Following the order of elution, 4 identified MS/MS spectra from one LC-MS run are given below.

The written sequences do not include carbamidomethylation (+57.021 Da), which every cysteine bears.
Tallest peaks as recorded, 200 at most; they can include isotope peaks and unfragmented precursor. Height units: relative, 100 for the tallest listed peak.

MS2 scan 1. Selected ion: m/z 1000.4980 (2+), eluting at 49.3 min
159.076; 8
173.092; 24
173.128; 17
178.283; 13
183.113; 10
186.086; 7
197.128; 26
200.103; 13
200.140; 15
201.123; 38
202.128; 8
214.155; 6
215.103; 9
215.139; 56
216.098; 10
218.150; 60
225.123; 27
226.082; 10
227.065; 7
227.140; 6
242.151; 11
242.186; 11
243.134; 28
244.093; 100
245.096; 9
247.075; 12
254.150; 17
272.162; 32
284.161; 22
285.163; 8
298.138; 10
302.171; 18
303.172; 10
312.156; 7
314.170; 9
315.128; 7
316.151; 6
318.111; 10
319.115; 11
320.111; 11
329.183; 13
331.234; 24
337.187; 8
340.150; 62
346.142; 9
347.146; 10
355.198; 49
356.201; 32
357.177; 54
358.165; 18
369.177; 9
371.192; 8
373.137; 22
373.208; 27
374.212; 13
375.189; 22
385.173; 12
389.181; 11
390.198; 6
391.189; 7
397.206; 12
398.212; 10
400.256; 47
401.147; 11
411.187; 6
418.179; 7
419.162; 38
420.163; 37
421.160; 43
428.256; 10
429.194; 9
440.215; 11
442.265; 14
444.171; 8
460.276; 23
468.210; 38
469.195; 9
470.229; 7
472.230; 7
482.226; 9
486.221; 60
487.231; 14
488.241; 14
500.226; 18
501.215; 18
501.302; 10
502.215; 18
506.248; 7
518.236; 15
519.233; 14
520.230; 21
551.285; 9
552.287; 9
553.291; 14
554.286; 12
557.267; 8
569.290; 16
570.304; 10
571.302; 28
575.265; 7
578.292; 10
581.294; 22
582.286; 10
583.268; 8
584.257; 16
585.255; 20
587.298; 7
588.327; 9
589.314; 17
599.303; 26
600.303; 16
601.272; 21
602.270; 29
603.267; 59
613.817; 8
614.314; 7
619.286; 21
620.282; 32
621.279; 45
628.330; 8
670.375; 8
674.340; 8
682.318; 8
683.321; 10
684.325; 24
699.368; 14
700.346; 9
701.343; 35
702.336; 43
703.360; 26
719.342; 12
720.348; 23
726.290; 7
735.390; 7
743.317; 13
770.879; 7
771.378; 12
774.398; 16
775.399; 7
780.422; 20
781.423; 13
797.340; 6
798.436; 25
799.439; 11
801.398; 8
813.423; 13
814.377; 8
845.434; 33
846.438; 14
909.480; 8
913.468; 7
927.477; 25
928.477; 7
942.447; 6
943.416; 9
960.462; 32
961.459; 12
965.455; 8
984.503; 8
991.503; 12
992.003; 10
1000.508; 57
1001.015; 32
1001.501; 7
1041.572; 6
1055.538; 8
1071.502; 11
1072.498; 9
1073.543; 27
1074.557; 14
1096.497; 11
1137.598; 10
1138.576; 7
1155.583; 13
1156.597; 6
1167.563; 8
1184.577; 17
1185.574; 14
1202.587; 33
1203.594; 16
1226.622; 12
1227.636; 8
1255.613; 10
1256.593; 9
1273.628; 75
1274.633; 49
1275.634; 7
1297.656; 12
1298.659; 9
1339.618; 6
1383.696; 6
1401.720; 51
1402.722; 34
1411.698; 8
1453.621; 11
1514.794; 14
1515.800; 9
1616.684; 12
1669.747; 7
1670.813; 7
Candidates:
#1 EVDQLRADLDAANEEIAK - 99%
Formula: C83H138N24O33
Precursor mass error: -2.2 ppm
Intensity explained: 15%
Order not shown by the fragments: E1-D8, A17-K18
Labelled peaks: 200.140 y2-H2O | 201.123 a2 | 202.128 a2 iso1 | 218.150 y2 | 316.151 a3 | 331.234 y3 | 442.265 y4-H2O | 460.276 y4 | 571.302 y5-H2O | 578.292 b10++ | 589.314 y5 | 703.360 y6 | 774.398 y7 | 775.399 y7 iso1 | 845.434 y8 | 846.438 y8 iso1 | 927.477 y17-NH3++ | 942.447 y9-H2O | 960.462 y9 | 961.459 y9 iso1 | 991.503 precursor-H2O++ | 992.003 precursor-H2O++ iso1 | 1055.538 y10-H2O | 1073.543 y10 | 1297.656 b12 | 1298.659 b12 iso1 | 1411.698 b13 | 1669.747 b15

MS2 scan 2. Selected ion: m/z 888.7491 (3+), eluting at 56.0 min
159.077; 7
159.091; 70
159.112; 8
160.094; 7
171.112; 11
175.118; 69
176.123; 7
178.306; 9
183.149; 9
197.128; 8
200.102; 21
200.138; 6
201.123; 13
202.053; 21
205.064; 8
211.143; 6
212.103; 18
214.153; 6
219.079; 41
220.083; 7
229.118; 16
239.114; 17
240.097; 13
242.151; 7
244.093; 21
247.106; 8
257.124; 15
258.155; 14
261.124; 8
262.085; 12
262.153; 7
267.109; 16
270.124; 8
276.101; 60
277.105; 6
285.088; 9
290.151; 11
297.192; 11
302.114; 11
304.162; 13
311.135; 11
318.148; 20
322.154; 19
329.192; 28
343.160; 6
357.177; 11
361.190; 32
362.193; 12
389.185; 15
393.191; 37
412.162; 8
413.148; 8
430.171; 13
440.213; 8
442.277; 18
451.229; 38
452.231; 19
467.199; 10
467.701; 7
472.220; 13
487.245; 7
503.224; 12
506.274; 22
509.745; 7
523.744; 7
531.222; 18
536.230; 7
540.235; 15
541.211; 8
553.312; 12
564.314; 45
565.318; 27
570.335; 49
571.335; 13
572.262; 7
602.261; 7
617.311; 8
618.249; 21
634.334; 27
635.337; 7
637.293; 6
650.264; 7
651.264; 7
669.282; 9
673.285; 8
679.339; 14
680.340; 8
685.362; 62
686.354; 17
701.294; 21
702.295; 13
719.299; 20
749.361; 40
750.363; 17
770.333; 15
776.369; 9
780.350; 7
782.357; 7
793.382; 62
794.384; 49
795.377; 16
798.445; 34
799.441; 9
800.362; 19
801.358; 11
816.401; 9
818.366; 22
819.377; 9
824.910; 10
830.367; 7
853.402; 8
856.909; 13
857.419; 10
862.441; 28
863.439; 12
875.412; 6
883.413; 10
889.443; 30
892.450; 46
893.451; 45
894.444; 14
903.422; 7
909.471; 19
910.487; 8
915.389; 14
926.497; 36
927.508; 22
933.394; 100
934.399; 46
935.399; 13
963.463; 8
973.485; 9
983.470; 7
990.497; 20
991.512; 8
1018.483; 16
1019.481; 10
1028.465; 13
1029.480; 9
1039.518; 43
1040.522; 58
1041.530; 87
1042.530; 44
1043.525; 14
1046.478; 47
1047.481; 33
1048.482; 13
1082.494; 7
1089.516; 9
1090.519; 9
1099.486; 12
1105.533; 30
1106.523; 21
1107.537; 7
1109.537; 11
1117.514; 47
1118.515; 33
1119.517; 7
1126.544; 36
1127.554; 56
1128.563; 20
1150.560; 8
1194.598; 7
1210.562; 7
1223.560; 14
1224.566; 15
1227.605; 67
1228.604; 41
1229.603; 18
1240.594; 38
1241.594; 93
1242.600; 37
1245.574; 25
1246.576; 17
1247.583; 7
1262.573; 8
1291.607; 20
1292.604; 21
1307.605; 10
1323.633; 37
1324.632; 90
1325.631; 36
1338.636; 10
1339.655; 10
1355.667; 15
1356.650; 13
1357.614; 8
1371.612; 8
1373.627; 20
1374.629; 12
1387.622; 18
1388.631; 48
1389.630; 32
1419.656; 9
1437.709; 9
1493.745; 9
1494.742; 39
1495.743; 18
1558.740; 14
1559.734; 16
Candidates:
#1 YTEHSTVDLAQQWDQLDQLAM[Oxidation]R - 99%
Formula: C114H174N32O40S
Precursor mass error: -1.2 ppm
Intensity explained: 42%
Order not shown by the fragments: Y1-H4
Labelled peaks: 159.091 W immonium | 160.094 W immonium iso1 | 175.118 y1 | 176.123 y1 iso1 | 247.106 b2-H2O | 258.155 y2-CH4SO | 322.154 y2 | 329.192 y3-CH4SO | 357.177 int. DQL | 393.191 y3 | 430.171 int. QWD | 442.277 y4-CH4SO | 467.199 b8++ | 467.701 b8++ iso1 | 487.245 y8-NH3++ | 503.224 a4 | 506.274 y4 | 523.744 b9++ | 531.222 b4 | 570.335 y5-CH4SO | 571.335 y5-CH4SO iso1 | 617.311 y5-NH3 | 618.249 b5 | 634.334 y5 | 635.337 y5 iso1 | 685.362 y6-CH4SO | 701.294 b6-H2O | 702.295 b6-H2O iso1 | 719.299 b6 | 749.361 y6 | 750.363 y6 iso1 | 798.445 y7-CH4SO | 800.362 b7-H2O | 801.358 b7-H2O iso1 | 818.366 b7 | 862.441 y7 | 863.439 y7 iso1 | 915.389 b8-H2O | 933.394 b8 | 934.399 b8 iso1 | 935.399 b8 iso2 | 990.497 y8 | 1018.483 a9 | 1019.481 a9 iso1 | 1028.465 b9-H2O | 1041.530 y9-CH4SO | 1042.530 y9-CH4SO iso1 | 1043.525 y9-CH4SO iso2 | 1046.478 b9 | 1047.481 b9 iso1 | 1048.482 b9 iso2 | 1089.516 a10 | 1090.519 a10 iso1 | 1105.533 y9 | 1117.514 b10 | 1118.515 b10 iso1 | 1119.517 b10 iso2 | 1227.605 y10-CH4SO | 1228.604 y10-CH4SO iso1 | 1229.603 y10-CH4SO iso2 | 1245.574 b11 | 1246.576 b11 iso1 | 1247.583 b11 iso2 | 1291.607 y10 | 1292.604 y10 iso1 | 1355.667 y11-CH4SO | 1373.627 b12 | 1374.629 b12 iso1 | 1419.656 y11

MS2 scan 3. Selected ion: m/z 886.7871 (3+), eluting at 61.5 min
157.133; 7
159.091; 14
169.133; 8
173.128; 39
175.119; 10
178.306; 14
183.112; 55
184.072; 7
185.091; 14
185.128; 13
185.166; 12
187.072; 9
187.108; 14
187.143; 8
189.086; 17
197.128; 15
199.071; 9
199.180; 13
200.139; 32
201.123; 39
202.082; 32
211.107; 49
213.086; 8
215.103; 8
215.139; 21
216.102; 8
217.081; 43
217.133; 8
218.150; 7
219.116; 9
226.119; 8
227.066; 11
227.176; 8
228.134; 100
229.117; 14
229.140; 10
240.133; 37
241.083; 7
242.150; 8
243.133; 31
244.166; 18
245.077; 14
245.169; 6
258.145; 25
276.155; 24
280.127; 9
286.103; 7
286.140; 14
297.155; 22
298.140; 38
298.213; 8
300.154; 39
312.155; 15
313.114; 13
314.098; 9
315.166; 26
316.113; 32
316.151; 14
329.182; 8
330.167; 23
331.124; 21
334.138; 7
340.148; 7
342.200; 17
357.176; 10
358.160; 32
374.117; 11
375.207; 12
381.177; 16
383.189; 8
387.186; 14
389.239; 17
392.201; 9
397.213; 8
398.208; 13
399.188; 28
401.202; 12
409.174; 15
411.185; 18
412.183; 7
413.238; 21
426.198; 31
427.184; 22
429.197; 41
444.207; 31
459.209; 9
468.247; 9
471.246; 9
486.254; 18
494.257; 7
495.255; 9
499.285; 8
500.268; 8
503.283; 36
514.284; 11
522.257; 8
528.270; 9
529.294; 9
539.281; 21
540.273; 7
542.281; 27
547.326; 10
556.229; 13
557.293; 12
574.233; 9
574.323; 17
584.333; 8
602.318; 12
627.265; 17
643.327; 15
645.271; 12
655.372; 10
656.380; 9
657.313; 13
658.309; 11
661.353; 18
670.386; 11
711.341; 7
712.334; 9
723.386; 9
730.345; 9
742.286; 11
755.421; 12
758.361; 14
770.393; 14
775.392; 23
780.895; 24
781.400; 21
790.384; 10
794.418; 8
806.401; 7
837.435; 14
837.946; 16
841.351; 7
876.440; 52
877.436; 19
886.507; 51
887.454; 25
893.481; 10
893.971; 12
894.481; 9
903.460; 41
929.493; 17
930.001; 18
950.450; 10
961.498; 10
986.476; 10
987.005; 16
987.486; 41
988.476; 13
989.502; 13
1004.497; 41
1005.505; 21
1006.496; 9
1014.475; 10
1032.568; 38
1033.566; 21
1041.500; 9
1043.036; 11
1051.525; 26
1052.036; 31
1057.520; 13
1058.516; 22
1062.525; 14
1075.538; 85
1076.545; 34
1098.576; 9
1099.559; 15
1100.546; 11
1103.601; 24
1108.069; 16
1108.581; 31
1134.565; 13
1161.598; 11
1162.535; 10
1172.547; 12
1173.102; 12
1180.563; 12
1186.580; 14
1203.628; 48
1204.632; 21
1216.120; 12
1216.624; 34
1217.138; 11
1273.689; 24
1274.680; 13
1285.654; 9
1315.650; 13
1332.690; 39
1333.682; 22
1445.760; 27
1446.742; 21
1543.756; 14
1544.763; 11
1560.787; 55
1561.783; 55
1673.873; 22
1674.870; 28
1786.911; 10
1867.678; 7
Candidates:
#1 LNSELEDALIDLEKAQTNSANLEK - 99%
Formula: C112H188N30O44
Precursor mass error: -0.0 ppm
Intensity explained: 59%
Order not shown by the fragments: L1-N2, E23-K24
Labelled peaks: 157.133 int. AL-CO | 184.072 int. NS-H2O | 185.128 int. AL | 187.072 int. DA | 189.086 int. SE-CO | 199.071 int. SE-H2O | 199.180 int. LI-CO | 200.139 a2 | 201.123 int. ID-CO | 202.082 int. NS | 211.107 b2-NH3 | 215.139 int. EL-CO | 217.081 int. SE | 227.066 int. ED-H2O | 227.176 int. LI | 228.134 b2 | 229.117 int. ID | 229.140 b2 iso1 | 243.133 int. EL | 245.077 int. ED | 258.145 y2-H2O | 276.155 y2 | 297.155 b3-H2O | 298.140 b3-NH3 | 298.213 int. ALI | 300.154 int. DAL | 312.155 int. SEL-H2O | 313.114 int. NSE-H2O | 315.166 b3 | 316.113 int. EDA | 329.182 int. EKA | 330.167 int. SEL | 331.124 int. NSE | 340.148 int. LED-H2O | 342.200 int. LID | 357.176 int. NLE | 358.160 int. LED | 389.239 y3 | 413.238 int. DALI | 426.198 b4-H2O | 427.184 b4-NH3 | 429.197 int. LEDA | 444.207 b4 | 459.209 int. SELE | 471.246 int. IDLE | 486.254 y4-NH3 | 503.283 y4 | 529.294 a5 | 539.281 b5-H2O | 540.273 b5-NH3 | 557.293 b5 | 574.323 y5 | 602.318 y11++ | 661.353 y6 | 723.386 y13++ | 758.361 y7-NH3 | 775.392 y7 | 780.895 y14++ | 781.400 y14++ iso1 | 837.435 y15++ | 876.440 y8 | 877.436 y8 iso1 | 893.971 y16++ | 894.481 y16++ iso1 | 929.493 y17++ | 930.001 y17++ iso1 | 986.476 y9-H2O | 987.005 y18++ | 987.486 y9-NH3 | 1004.497 y9 | 1005.505 y9 iso1 | 1051.525 y19++ | 1052.036 y19++ iso1 | 1057.520 y10-H2O | 1058.516 y10-NH3 | 1075.538 y10 | 1076.545 y10 iso1 | 1098.576 b10 | 1099.559 y20-NH3++ | 1108.069 y20++ | 1203.628 y11 | 1204.632 y11 iso1 | 1216.120 y22++ | 1315.650 y12-NH3 | 1332.690 y12 | 1333.682 y12 iso1 | 1445.760 y13 | 1543.756 y14-NH3 | 1544.763 y14-NH3 iso1 | 1560.787 y14 | 1561.783 y14 iso1 | 1673.873 y15 | 1674.870 y15 iso1

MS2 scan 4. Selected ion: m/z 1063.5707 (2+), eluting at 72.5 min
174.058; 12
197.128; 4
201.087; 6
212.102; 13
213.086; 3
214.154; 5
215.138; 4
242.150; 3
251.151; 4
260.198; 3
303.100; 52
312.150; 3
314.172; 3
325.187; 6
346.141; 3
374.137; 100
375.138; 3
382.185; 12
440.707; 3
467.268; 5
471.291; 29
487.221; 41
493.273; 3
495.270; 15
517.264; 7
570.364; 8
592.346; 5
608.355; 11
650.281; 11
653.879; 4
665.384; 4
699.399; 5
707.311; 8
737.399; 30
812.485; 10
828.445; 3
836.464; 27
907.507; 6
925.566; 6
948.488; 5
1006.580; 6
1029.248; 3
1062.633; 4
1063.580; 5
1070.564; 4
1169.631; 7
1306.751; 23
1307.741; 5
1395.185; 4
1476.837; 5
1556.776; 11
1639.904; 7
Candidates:
#1 [Acetyl]-MEALYGIPFHILEVPNLK - 99%
Formula: C101H156N22O26S
Precursor mass error: -0.6 ppm
Intensity explained: 79%
Order not shown by the fragments: P8-H10, P15-N16, L17-K18
Labelled peaks: 174.058 b1 | 197.128 int. VP | 201.087 int. EA | 212.102 int. PN | 251.151 int. HI | 260.198 y2 | 303.100 b2 | 314.172 int. EAL | 325.187 int. PNL | 346.141 a3 | 374.137 b3 | 375.138 b3 iso1 | 382.185 int. PFH | 471.291 y4 | 487.221 b4 | 493.273 int. HILE | 495.270 int. IPFH | 570.364 y5 | 608.355 int. PFHIL | 650.281 b5 | 653.879 y11++ | 699.399 y6 | 707.311 b6 | 737.399 int. PFHILE | 812.485 y7 | 925.566 y8 | 1306.751 y11 | 1476.837 y13 | 1556.776 b13 | 1639.904 y14

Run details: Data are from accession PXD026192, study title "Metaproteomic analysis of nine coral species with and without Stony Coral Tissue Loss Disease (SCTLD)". Experimental condition: organism: Dichocoenia stokesii; material: coral nubbin (tissue with skeleton). Enzyme: trypsin. Acquisition was done on Orbitrap Fusion Lumos.